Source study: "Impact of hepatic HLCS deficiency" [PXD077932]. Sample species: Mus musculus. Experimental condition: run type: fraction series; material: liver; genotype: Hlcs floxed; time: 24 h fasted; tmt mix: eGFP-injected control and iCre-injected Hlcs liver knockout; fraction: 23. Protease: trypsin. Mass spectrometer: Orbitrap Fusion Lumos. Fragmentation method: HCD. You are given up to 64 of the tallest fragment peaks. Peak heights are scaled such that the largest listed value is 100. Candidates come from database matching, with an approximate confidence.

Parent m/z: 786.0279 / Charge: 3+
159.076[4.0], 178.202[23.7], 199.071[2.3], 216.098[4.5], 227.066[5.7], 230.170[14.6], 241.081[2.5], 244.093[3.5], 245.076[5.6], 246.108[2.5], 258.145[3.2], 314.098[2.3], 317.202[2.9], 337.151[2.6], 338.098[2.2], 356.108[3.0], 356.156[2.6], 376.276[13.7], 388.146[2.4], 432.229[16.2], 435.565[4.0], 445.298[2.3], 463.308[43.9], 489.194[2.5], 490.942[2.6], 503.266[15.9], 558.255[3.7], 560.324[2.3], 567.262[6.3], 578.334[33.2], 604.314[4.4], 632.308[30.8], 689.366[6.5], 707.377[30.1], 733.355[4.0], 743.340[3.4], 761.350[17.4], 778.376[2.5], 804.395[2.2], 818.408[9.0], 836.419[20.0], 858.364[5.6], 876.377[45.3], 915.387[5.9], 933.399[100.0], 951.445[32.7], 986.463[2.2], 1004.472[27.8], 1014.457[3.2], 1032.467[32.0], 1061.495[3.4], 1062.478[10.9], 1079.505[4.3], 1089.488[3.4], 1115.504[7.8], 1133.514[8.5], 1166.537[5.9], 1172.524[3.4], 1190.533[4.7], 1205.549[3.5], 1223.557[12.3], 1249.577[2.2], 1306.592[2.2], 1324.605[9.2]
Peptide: [TMT6plex]-SDAEEDGVTGSQDEEDSK[TMT6plex]
Estimated probability: 0.99
Modified residues: a TMT 6/10/11-plex tag on the N-terminus and a TMT 6/10/11-plex tag on K18
Matched intensity: 90%
Bonds covered: 17 of 17
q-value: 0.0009
From protein: Calnexin (Canx, P35564)
Organism: Mus musculus
Precursor neutral mass: 2355.062 Da
Residues whose order the peaks leave open: none
Annotation:
159.076[4.0] "internal TG", 178.202[23.7] "unassigned", 199.071[2.3] "unassigned", 216.098[4.5] "internal SQ", 227.066[5.7] "internal ED-H2O", 230.170[14.6] "cleaved tag", 241.081[2.5] "unassigned", 244.093[3.5] "internal QD", 245.076[5.6] "internal ED", 246.108[2.5] "internal TGS", 258.145[3.2] "internal GVT", 314.098[2.3] "unassigned", 317.202[2.9] "b1", 337.151[2.6] "unassigned", 338.098[2.2] "unassigned", 356.108[3.0] "unassigned", 356.156[2.6] "unassigned", 376.276[13.7] "y1", 388.146[2.4] "internal GSQD", 432.229[16.2] "b2", 435.565[4.0] "unassigned", 445.298[2.3] "y2-H2O", 463.308[43.9] "y2", 489.194[2.5] "unassigned", 490.942[2.6] "unassigned", 503.266[15.9] "b3", 558.255[3.7] "unassigned", 560.324[2.3] "y3-H2O", 567.262[6.3] "unassigned", 578.334[33.2] "y3", 604.314[4.4] "a4", 632.308[30.8] "b4", 689.366[6.5] "y4-H2O", 707.377[30.1] "y4", 733.355[4.0] "a5", 743.340[3.4] "b5-H2O", 761.350[17.4] "b5", 778.376[2.5] "unassigned", 804.395[2.2] "unassigned", 818.408[9.0] "y5-H2O", 836.419[20.0] "y5", 858.364[5.6] "b6-H2O", 876.377[45.3] "b6", 915.387[5.9] "b7-H2O", 933.399[100.0] "b7", 951.445[32.7] "y6", 986.463[2.2] "unassigned", 1004.472[27.8] "a8", 1014.457[3.2] "b8-H2O", 1032.467[32.0] "b8", 1061.495[3.4] "y7-H2O", 1062.478[10.9] "y7-NH3", 1079.505[4.3] "y7", 1089.488[3.4] "unassigned", 1115.504[7.8] "b9-H2O", 1133.514[8.5] "b9", 1166.537[5.9] "y8", 1172.524[3.4] "b10-H2O", 1190.533[4.7] "b10", 1205.549[3.5] "y9-H2O", 1223.557[12.3] "y9", 1249.577[2.2] "unassigned", 1306.592[2.2] "y10-H2O", 1324.605[9.2] "y10"